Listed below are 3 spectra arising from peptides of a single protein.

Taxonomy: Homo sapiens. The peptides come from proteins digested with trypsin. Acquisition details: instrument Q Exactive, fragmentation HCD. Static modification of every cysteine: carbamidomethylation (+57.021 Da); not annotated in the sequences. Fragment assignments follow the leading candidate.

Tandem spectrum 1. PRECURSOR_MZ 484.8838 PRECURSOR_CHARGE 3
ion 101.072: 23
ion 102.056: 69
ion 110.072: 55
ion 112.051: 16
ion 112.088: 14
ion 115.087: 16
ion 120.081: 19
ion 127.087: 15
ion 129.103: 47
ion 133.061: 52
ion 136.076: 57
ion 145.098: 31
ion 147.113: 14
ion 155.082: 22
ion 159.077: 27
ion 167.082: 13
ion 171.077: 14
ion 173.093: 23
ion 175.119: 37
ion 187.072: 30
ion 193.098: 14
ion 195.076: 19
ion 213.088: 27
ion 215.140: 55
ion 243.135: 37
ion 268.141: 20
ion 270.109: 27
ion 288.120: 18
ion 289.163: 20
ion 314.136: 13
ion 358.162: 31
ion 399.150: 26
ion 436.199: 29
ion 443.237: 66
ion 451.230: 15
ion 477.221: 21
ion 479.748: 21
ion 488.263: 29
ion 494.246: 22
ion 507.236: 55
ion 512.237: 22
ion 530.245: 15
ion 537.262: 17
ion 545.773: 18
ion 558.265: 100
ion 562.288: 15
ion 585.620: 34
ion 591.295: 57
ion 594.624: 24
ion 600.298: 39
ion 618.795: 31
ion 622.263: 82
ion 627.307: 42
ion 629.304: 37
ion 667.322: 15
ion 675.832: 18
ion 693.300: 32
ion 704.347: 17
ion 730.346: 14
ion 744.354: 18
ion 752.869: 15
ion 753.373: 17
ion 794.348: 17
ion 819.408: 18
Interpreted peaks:
ion	m/z
y(1) +R	175.119
y(2) +N	289.163
y(3) +M[Oxidation]	436.199
y(4) +A	507.236
y(5) +D	622.263
y(6) +A	693.300
y(7) +T	794.348
b(2) +LE	243.135
b(3) +D	358.162
b(5) +AT	530.245
y(4)-CH4SO	443.237
y(5)-CH4SO	558.265
y(6)-CH4SO	629.304
y(7)-CH4SO	730.346
b(5)-H2O	512.237
a(2)	215.140
DAT-H2O internal	270.109
DAT internal	288.120
immonium E	102.056
immonium R-NH3	112.088
Assignment: LEDATETADAM[Oxidation]NR (confidence 0.99)

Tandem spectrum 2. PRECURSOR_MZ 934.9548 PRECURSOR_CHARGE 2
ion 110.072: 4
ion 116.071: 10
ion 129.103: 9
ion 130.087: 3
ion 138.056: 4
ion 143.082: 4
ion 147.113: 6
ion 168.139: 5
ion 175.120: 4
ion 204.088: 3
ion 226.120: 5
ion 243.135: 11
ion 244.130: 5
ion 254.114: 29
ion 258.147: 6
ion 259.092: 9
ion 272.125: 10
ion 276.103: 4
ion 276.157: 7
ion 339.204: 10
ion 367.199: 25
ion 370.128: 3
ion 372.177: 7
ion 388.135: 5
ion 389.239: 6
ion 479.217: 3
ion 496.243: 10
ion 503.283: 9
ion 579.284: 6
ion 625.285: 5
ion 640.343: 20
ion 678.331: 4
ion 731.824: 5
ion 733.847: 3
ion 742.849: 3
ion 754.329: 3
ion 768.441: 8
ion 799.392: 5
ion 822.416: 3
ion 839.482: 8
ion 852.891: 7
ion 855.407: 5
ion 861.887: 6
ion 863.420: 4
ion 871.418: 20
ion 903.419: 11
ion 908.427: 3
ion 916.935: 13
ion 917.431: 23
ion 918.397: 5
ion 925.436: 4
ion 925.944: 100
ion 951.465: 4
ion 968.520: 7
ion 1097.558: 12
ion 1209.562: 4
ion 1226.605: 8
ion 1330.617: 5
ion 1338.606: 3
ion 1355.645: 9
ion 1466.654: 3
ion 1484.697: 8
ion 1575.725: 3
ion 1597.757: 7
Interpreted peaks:
ion	m/z
y(1) +K	147.113
y(2) +E	276.157
y(3) +L	389.239
y(4) +N	503.283
y(5) +H	640.343
y(6) +K	768.441
y(7) +A	839.482
y(8) +E	968.520
y(9) +E	1097.558
y(10) +E	1226.605
y(11) +E	1355.645
y(11)^2	678.331
y(12) +E	1484.697
y(12)^2	742.849
y(13)^2 +L	799.392
y(14)^2 +Q	863.420
b(2) +E[Methyl]Q	272.125
y(1)-H2O	129.103
y(1)-NH3	130.087
y(2)-H2O	258.147
y(12)-H2O^2	733.847
b(2)-H2O	254.114
b(3)-H2O	367.199
b(4)-H2O	496.243
b(5)-H2O	625.285
b(6)-H2O	754.329
b(12)-H2O^2	731.824
b(13)-H2O	1575.725
b(14)-H2O^2	852.891
a(1)	116.071
a(2)	244.130
p-H2O^2	925.944
LE internal	243.135
EE internal	259.092
EEE-H2O internal	370.128
LEE internal	372.177
EEE internal	388.135
immonium H	110.072
Assignment: E[Methyl]QLEEEEEAKHNLEK (confidence 0.90)

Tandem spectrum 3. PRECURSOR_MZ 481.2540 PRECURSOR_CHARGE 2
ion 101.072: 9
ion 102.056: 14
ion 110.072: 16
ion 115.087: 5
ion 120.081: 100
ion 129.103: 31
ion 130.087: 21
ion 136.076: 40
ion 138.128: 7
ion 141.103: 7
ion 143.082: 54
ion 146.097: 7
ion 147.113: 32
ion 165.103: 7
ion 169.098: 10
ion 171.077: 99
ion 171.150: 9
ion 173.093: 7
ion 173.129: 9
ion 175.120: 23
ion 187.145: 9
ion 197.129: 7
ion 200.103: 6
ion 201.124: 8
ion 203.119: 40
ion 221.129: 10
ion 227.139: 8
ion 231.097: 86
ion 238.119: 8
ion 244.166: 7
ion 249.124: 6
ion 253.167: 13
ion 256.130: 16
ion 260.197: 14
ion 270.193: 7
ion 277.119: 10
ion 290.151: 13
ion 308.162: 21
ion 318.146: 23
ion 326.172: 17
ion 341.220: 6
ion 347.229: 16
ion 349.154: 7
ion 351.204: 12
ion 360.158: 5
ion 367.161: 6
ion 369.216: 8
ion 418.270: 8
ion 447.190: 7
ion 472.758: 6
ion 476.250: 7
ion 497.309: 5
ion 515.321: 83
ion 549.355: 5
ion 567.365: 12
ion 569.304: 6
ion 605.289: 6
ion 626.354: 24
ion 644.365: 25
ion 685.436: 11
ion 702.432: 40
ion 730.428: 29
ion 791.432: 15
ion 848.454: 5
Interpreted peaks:
ion	m/z
y(1) +K	147.113
y(2) +L	260.197
y(3) +S	347.229
y(4) +A	418.270
y(5) +P	515.321
y(6) +E	644.365
y(7) +F	791.432
y(8) +G	848.454
b(2) +[Delta:H(2)C(2)]-SG	171.077
b(3) +F	318.146
b(4) +E	447.190
y(1)-H2O	129.103
y(1)-NH3	130.087
y(4)-NH3^2	201.124
y(5)-H2O	497.309
y(6)-H2O	626.354
a(2)	143.082
a(3)	290.151
PA-CO internal	141.103
PA internal	169.098
PAS-H2O internal	238.119
FE-CO internal	249.124
PAS internal	256.130
FE internal	277.119
PASL internal	369.216
immonium E	102.056
immonium F	120.081
Assignment: [Delta:H(2)C(2)]-SGFEPASLK (confidence 0.85)

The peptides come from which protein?
Myosin-9 (MYH9, P35579).